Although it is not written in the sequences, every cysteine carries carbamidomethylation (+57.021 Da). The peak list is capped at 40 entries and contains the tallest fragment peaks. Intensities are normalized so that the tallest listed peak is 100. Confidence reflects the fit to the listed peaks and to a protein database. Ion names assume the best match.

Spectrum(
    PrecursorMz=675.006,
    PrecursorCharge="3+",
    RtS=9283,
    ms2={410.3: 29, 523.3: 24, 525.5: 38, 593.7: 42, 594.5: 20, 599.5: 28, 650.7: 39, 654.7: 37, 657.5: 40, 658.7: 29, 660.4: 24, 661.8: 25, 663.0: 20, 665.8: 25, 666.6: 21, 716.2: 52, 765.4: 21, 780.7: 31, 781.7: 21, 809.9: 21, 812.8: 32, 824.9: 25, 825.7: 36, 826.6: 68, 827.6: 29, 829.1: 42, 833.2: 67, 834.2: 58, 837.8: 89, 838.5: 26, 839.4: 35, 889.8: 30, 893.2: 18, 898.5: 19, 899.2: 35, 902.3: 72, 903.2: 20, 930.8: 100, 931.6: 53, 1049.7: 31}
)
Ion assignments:
m/z 1049.7: y9
m/z 525.5: y9++
m/z 650.7: y11++
m/z 716.2: y12++
m/z 780.7: y13++
m/z 837.8: y14++
m/z 902.3: y15++
m/z 930.8: y16++
m/z 889.8: b15++
m/z 893.2: y15-H2O++
Shortlist:
1. YGENEMLHPLFAIDFVK: almost certain, 99%
Elemental formula: C95H139N21O26S
Monoisotopic mass: 2021.9921 Da
Matched intensity: 34%
Bond coverage: 8 of 16
Protein: DZIP3-like HEPN domain-containing protein (A0A8W8JSV1)
Residues: 780-796
Protein's organism: Magallana gigas
Measured neutral mass: 2021.996 Da
Stretches of unproven order: L7-H8, P9-F15, V16-K17

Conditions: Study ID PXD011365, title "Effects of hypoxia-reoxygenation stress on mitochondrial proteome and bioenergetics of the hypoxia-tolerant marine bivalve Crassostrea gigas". Sample from Magallana gigas. The study asks how hypoxia-reoxygenation stress changes mitochondrial function and the mitochondrial proteome and phosphoproteome of the hypoxia-tolerant Pacific oyster. Gill mitochondria from oysters exposed to normoxia (control), 24 h hypoxia, or hypoxia followed by 1 h reoxygenation were analysed. Total mitochondrial proteome (n=3 per condition) and phosphoprotein-enriched fractions (n=5 per condition) were measured. The sample: material: gill mitochondria; extract: phosphoprotein-enriched mitochondrial proteins. The digest was prepared with trypsin. Fragmented using CID. Fragment masses are of low resolution, good to about 0.5 m/z.